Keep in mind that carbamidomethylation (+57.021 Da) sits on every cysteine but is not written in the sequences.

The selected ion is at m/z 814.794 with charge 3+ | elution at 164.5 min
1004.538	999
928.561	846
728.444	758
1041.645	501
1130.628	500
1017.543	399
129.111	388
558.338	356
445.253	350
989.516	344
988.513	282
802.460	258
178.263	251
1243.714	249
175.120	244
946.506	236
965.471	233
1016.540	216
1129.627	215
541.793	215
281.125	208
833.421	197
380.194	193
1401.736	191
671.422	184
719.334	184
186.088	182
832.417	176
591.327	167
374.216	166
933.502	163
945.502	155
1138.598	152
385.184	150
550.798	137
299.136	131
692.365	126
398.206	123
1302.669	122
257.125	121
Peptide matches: {"MAPQLAAHLAPGGSVILSGILAAQR": 0.90}
Molecular formula: C108H184N32O30S
Calculated monoisotopic mass: 2441.3577 Da
Bonds covered: 11 of 24
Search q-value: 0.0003
Protein match: Ribosomal protein L11 methyltransferase (prmA, Q2K6E0)
Organism: Rhizobium etli
Order not shown by the fragments: M1-L9, P11-S14, L17-S18, A23-Q24
Interpreted peaks: y1 = 175.12, y3 = 374.22, y4 = 445.25, y5 = 558.34, y6 = 671.42, y7 = 728.44, y9 = 928.56, y10 = 1041.65, b9 = 933.50, b10 = 1004.54, b14 = 1302.67, b15 = 1401.74, b15-H2O++ = 692.37, internal PGGS = 299.14, internal PGGSV = 398.21

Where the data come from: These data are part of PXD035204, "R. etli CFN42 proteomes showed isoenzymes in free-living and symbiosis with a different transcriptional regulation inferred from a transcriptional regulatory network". This sample is of Rhizobium etli CFN 42 origin. Sample details: strain: CFN42; material: free-living cells; setting: free-living culture; time: 6 h growth; medium: minimal medium with ammonium chloride and succinate. Peptides were generated by digestion with trypsin. The instrument in this experiment was LTQ; ions were fragmented by HCD.